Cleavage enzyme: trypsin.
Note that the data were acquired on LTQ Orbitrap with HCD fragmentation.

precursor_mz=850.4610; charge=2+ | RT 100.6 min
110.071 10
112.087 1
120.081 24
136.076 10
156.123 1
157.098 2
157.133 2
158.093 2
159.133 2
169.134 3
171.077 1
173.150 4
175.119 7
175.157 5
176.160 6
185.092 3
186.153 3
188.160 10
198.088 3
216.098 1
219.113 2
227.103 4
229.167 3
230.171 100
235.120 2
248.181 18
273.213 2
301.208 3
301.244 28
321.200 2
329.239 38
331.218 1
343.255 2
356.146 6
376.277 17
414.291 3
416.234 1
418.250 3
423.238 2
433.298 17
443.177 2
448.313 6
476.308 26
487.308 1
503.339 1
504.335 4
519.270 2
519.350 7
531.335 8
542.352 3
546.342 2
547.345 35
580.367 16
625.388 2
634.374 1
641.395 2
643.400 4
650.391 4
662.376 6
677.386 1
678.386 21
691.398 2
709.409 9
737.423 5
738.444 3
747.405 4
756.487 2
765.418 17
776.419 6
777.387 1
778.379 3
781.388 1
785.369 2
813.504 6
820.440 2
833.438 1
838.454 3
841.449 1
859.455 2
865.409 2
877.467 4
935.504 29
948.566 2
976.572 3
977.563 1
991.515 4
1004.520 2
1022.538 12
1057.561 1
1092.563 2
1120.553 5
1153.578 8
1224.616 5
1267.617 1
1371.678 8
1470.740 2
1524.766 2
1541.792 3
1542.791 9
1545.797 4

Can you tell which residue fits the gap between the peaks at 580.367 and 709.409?
They sit 129.042 apart, and that matches glutamate (E) (residue mass 129.043).

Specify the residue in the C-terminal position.
Lysine, symbol K.

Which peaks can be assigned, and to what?
y1: 376.28
y2: 433.30
y3: 580.37
y4: 709.41
y5: 838.45
y6: 935.50
y7: 1022.54
y8: 1153.58
y9: 1224.62
y10: 1371.68
b1: 329.24
b2: 476.31
b3: 547.35
b4: 678.39
b5: 765.42
b7: 991.52
b8: 1120.55
b9: 1267.62
y4-18: 691.40
y5-18: 820.44
y7-18: 1004.52
b5-18: 747.41
a1: 301.24
a2: 448.31
a3: 519.35
a4: 650.39
a5: 737.42
a8: 1092.56
parent-18^2: 841.45
int. SP-28: 157.10
int. SP: 185.09
int. FA: 219.11
int. PE: 227.10
int. PEE: 356.15
int. SPEE: 443.18
imm(F): 120.08
tag ion: 230.17

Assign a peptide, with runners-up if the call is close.
1. [TMT6plex]-VFAMSPEEFGK[TMT6plex] 0.99

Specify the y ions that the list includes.
y1, y2, y3, y4, y5, y6, y7, y8, y9 and y10.

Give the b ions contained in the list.
b1, b2, b3, b4, b5, b7, b8 and b9.